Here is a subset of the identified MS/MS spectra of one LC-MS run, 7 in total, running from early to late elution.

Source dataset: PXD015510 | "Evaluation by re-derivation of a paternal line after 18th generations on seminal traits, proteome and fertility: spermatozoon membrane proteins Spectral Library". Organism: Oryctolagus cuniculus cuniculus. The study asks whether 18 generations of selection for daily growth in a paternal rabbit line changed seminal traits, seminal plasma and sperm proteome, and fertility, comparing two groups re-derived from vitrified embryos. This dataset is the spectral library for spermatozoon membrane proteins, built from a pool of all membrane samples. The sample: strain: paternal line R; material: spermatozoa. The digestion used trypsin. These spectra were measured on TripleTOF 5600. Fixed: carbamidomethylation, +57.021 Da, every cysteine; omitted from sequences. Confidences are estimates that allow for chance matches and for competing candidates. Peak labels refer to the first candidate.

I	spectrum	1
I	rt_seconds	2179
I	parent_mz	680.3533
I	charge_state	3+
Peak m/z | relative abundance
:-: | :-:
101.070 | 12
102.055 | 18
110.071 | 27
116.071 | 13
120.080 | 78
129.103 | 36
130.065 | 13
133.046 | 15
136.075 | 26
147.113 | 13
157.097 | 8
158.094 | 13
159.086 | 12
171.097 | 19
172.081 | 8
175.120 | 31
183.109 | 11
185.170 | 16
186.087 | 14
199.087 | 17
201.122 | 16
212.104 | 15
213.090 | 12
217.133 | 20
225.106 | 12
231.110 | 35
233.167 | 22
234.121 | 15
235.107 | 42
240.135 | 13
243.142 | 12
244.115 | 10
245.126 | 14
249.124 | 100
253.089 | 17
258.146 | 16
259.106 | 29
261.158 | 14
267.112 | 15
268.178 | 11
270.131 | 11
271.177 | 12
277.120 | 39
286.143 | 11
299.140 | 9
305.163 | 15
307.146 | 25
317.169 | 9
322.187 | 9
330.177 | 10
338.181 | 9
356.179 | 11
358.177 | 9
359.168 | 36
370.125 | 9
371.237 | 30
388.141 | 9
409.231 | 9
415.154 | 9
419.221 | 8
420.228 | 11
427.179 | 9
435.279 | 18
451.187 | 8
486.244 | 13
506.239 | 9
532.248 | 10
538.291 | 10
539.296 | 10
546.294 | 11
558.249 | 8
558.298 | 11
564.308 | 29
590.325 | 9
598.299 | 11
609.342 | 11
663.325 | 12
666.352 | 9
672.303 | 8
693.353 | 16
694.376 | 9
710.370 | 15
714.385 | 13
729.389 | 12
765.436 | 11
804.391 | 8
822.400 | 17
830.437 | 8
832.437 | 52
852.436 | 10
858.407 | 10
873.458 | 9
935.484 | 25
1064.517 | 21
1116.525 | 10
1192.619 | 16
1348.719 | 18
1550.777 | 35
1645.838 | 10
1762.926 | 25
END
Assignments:
ion	m/z
a1	102.055
imm. F	120.080
y1-NH3	158.094
y1	175.120
a2	249.124
b2-H2O	259.106
y2-NH3	271.177
b2	277.120
y5-H2O++	338.181
b3-H2O	358.177
internal SDR	359.168
y3	435.279
y4-H2O	546.294
b5-H2O	558.298
y4	564.308
y10-NH3++	666.352
y5	693.353
y6-H2O	804.391
y6	822.400
y13++	832.437
y14-NH3++	873.458
y7	935.484
y8	1064.517
y9	1192.619
y10	1348.719
y12	1550.777
y13-H2O	1645.838
y14	1762.926
Candidates, best first:
1. EFVISDRKELEEEFIR: 0.99
Theoretical neutral mass: 2038.0371 Da
Error: +0.5 ppm
Matched intensity: 42%
Bond coverage: 12 of 15
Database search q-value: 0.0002
From protein: Coactosin-like protein (G1T823)
Protein positions: 209-224

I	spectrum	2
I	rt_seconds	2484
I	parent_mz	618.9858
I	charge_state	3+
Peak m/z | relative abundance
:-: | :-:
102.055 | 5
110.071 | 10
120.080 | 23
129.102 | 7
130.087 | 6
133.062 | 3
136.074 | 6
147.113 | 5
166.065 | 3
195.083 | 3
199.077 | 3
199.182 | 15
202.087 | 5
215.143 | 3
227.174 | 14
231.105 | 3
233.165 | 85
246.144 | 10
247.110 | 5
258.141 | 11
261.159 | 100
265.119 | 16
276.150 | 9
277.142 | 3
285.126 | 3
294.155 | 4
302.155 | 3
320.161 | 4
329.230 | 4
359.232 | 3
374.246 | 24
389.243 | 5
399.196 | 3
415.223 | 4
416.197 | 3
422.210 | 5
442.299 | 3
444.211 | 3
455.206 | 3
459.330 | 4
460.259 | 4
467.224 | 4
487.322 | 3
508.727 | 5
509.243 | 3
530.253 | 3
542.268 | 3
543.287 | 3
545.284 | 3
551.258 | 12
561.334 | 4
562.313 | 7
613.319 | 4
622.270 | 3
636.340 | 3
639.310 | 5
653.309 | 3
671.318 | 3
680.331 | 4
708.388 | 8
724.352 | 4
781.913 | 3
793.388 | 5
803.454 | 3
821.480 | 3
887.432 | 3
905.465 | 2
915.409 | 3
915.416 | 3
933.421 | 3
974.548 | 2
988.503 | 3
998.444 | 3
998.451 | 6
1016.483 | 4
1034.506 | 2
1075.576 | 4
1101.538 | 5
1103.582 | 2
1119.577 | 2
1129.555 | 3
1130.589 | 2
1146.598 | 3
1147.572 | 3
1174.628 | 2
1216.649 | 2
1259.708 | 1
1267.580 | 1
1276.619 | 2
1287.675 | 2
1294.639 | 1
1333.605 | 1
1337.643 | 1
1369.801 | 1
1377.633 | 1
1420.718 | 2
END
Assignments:
ion	m/z
a1	102.055
imm. H	110.071
imm. F	120.080
y1-H2O	129.102
y1-NH3	130.087
imm. Y	136.074
y1	147.113
y2-H2O	258.141
a2	265.119
y2	276.150
internal FTA	320.161
y3	389.243
internal TALE	415.223
b8-H2O++	508.727
y5	561.334
p-NH3+++	613.319
b5-H2O	639.310
y6	708.388
y13++	781.913
y7-H2O	803.454
y7	821.480
b7-H2O	915.409
b7	933.421
b9-H2O	1129.555
b9	1147.572
b10-H2O	1276.619
b10	1294.639
b11-H2O	1377.633
Candidates, best first:
1. EYAHRFETLFTALEK: 0.99
Theoretical neutral mass: 1853.9312 Da
Error: +2.4 ppm
Matched intensity: 26%
Bond coverage: 8 of 14
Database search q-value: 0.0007

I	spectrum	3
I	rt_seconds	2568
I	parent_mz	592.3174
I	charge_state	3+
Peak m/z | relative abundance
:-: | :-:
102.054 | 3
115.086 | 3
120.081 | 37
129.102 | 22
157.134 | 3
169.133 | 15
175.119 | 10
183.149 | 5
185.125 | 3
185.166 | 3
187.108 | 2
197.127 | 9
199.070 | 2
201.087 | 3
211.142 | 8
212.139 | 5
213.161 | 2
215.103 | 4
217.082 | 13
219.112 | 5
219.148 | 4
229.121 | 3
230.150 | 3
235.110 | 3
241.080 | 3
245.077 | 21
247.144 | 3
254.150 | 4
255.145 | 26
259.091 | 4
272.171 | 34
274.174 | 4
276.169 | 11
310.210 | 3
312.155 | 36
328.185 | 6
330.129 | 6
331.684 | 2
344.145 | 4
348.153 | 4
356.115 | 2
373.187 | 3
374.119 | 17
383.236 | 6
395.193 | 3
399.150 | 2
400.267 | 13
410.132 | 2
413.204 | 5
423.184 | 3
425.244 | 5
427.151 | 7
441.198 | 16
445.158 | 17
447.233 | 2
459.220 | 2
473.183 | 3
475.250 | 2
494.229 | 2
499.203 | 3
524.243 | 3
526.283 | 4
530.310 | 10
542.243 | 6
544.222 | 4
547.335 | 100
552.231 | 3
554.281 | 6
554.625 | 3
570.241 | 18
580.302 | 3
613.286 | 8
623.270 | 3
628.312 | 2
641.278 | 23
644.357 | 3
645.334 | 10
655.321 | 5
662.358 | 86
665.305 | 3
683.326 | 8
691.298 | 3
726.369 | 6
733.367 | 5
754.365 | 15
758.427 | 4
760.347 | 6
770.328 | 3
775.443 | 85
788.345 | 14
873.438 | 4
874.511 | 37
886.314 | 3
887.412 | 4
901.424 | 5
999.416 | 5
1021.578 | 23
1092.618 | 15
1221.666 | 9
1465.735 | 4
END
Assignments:
ion	m/z
imm. E	102.054
imm. F	120.081
internal PV-CO	169.133
y1	175.119
a2	183.149
internal VI-CO	185.166
internal VD-CO	187.108
internal PV	197.127
internal EA	201.087
b2	211.142
internal VI	213.161
internal VD	215.103
internal DE-CO	217.082
internal AF	219.112
internal FV-CO	219.148
internal EE-H2O	241.080
internal DE	245.077
internal FV	247.144
y2-NH3	255.145
internal EE	259.091
y2	272.171
y4++	274.174
internal FK	276.169
b3	310.210
internal PVD	312.155
internal VID	328.185
internal EEA	330.129
y5++	331.684
internal VDE	344.145
internal EAF	348.153
internal DEE	374.119
y3-NH3	383.236
y3	400.267
b4	425.244
internal PVDE	441.198
internal DEEA	445.158
internal FVID	475.250
a5	526.283
y4-NH3	530.310
y4	547.335
b5	554.281
y14+++	554.625
internal PVDEE	570.241
internal PVDEEA	641.278
y5-H2O	644.357
y5-NH3	645.334
y5	662.358
b6-H2O	665.305
b6	683.326
a7	726.369
y12++	733.367
b7	754.365
y6-NH3	758.427
y6	775.443
a8	873.438
y7	874.511
b8	901.424
y8	1021.578
y9	1092.618
y10	1221.666
y12	1465.735
Candidates, best first:
1. LPVDEEAFVIDFKPR: 0.99
Theoretical neutral mass: 1773.9301 Da
Error: +0.1 ppm
Matched intensity: 84%
Bond coverage: 14 of 14
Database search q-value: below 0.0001
From protein: Peptidylglycine alpha-amidating monooxygenase (PAM, G1SFR5)
Protein positions: 82-96

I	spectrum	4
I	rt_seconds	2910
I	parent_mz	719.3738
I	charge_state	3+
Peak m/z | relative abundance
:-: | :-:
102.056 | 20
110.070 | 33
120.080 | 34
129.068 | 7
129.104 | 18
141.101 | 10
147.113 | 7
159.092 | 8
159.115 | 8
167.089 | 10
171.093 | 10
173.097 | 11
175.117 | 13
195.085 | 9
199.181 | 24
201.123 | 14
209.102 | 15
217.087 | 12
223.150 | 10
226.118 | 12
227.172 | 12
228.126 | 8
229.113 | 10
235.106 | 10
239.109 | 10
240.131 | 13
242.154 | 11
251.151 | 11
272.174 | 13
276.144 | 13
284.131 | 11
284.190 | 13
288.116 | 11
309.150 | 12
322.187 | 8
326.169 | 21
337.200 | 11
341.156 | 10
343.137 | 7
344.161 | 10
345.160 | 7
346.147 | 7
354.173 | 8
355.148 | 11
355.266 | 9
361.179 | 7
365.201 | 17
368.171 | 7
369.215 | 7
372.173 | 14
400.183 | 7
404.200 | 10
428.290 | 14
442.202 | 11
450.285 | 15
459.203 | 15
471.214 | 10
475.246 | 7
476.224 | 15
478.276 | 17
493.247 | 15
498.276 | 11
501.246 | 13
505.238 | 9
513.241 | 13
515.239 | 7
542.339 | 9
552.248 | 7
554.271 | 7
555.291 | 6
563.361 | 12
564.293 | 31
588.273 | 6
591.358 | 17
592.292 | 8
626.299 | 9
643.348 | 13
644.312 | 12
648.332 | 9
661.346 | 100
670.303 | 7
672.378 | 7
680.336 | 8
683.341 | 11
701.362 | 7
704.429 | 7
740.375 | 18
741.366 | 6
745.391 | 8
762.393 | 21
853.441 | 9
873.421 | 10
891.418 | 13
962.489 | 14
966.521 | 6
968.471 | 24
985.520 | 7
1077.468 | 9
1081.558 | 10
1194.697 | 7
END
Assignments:
ion	m/z
imm. H	110.070
imm. F	120.080
y1	175.117
a2	199.181
b2	227.172
b3	284.190
y2	322.187
y4-NH3	476.224
y4	493.247
internal HLFD	513.241
a6	563.361
y5	564.293
b6	591.358
y6-NH3	644.312
y6	661.346
b7	704.429
y7	762.393
y8-H2O	873.421
y8	891.418
b9	966.521
y10	1077.468
Candidates, best first:
1. LLGVAHLFDLDAETPANGFR: 0.90
Theoretical neutral mass: 2155.1062 Da
Error: -3.1 ppm
Matched intensity: 33%
Bond coverage: 13 of 19
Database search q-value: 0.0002
From protein: Hormone-sensitive lipase (LIPE, G1SCF1)
Protein positions: 375-394

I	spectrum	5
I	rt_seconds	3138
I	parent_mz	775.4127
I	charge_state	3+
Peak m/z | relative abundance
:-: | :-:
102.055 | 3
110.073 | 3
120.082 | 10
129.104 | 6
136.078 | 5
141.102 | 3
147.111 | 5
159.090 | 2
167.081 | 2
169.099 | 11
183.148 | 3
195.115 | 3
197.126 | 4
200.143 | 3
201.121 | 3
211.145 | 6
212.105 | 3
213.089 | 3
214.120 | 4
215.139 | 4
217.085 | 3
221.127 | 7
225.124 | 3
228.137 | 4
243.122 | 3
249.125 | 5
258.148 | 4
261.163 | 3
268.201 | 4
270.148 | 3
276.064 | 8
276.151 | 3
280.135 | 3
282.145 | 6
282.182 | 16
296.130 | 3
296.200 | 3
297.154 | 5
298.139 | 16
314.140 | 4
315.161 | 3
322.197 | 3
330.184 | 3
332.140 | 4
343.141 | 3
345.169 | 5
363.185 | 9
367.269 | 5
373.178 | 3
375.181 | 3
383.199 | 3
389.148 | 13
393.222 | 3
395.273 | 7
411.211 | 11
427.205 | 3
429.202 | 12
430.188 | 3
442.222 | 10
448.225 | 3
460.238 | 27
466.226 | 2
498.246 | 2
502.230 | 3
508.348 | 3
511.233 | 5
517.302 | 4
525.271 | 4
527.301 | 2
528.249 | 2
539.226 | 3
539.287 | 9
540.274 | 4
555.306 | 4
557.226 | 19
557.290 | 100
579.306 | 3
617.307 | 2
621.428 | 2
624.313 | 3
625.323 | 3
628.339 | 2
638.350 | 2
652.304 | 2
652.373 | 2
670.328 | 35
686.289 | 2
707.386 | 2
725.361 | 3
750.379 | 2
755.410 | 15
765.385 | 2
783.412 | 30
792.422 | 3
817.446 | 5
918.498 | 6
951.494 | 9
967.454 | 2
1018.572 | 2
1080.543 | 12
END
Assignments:
ion	m/z
imm. E	102.055
imm. F	120.082
y1-H2O	129.104
internal PA-CO	141.102
y1	147.111
internal PA	169.099
a2	183.148
internal PP	195.115
b2	211.145
internal NV	214.120
internal TF-CO	221.127
internal LN	228.137
internal TF	249.125
y2-H2O	258.148
internal FL	261.163
y5-H2O++	270.148
internal CD	276.064
y2	276.151
internal PPS	282.145
b3	282.182
internal PAE	298.139
y3	363.185
a4	367.269
internal ICD	389.148
b4	395.273
y4-H2O	442.222
y4	460.238
internal PAELN	525.271
a5	527.301
y5-H2O	539.287
y5-NH3	540.274
b5	555.306
y5	557.290
b6-H2O	652.304
y6-H2O	652.373
b6	670.328
a7	755.410
b7-H2O	765.385
b7	783.412
y7	817.446
y8	918.498
b9	951.494
b10	1080.543
Candidates, best first:
1. IPAICDIPAELNVTFLPPSEK: 0.99
Theoretical neutral mass: 2323.2134 Da
Error: +1.2 ppm
Matched intensity: 68%
Bond coverage: 15 of 20
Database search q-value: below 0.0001
From protein: Aldehyde oxidase 1 (AOX1, P80456)
Protein positions: 1234-1254

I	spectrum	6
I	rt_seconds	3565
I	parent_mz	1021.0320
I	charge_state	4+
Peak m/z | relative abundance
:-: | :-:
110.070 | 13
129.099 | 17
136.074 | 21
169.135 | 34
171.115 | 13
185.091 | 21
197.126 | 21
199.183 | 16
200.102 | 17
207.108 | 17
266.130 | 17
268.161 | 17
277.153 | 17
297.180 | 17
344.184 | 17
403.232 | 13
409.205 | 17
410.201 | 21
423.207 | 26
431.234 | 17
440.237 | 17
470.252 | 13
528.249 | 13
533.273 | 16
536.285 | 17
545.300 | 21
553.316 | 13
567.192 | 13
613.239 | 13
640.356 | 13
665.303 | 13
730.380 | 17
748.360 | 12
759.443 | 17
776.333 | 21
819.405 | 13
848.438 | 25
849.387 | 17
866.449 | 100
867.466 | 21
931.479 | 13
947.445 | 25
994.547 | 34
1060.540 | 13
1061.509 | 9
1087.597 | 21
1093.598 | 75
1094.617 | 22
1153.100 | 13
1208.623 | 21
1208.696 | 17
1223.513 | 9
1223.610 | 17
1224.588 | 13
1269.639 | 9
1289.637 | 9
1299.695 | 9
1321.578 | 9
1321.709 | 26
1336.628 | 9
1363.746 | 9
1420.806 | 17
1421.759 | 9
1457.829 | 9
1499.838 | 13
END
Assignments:
ion	m/z
imm. H	110.070
imm. Y	136.074
a2	199.183
y3-NH3	423.207
y3	440.237
y4-NH3	536.285
y4	553.316
y5	640.356
b6-NH3	776.333
y7-H2O	848.438
y7	866.449
y8	994.547
y9	1093.598
y10	1208.623
y11	1321.709
y12	1420.806
y13-H2O	1499.838
Candidates, best first:
1. LLYECNPVAYIIEQAGGLATTGTQPVLDVKPESIHQR: 0.90
Theoretical neutral mass: 4080.0990 Da
Error: -0.0 ppm
Matched intensity: 39%
Bond coverage: 9 of 36
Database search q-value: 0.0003

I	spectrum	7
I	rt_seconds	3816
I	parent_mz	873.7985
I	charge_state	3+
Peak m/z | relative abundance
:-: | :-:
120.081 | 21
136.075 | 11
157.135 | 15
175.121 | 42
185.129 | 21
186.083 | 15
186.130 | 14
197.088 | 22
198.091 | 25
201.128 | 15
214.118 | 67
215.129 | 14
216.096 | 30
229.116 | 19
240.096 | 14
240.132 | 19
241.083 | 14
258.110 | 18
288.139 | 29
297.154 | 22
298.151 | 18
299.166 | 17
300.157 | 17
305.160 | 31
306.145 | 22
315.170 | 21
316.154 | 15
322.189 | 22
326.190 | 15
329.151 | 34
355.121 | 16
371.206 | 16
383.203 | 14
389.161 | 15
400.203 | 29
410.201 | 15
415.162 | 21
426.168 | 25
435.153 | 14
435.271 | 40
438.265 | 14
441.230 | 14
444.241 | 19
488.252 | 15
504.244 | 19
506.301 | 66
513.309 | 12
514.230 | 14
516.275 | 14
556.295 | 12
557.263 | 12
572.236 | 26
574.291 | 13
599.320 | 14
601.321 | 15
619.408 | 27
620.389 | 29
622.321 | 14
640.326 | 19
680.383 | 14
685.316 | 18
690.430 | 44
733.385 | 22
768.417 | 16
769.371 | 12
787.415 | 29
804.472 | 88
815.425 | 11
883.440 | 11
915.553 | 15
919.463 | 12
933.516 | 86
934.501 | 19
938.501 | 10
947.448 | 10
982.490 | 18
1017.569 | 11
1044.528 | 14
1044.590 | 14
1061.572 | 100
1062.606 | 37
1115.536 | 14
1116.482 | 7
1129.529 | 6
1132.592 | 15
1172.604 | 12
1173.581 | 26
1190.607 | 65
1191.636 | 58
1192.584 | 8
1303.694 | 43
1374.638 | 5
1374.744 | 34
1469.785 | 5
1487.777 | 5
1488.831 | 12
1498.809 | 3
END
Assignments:
ion	m/z
imm. F	120.081
internal AL-CO	157.135
y1	175.121
internal AL	185.129
b2	214.118
internal NT	216.096
internal DL	229.116
internal EQ-H2O	240.096
internal EQ	258.110
b3-H2O	297.154
internal DLA	300.157
y2-NH3	305.160
internal FSA	306.145
b3	315.170
y2	322.189
y3	435.271
y4	506.301
y6	690.430
b7	733.385
y7	804.472
y8	933.516
y9-NH3	1044.528
y9	1061.572
b11-NH3	1115.536
y10-H2O	1172.604
y10-NH3	1173.581
y10	1190.607
y11	1303.694
y12	1374.744
y13-H2O	1469.785
Candidates, best first:
1. VNTFSALANVDLALEQENALALFR: 0.99
Theoretical neutral mass: 2618.3704 Da
Error: +1.2 ppm
Matched intensity: 48%
Bond coverage: 14 of 23
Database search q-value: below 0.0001
From protein: Ras GTPase-activating-like protein IQGAP1 (IQGAP1, U3KM82)
Protein positions: 373-396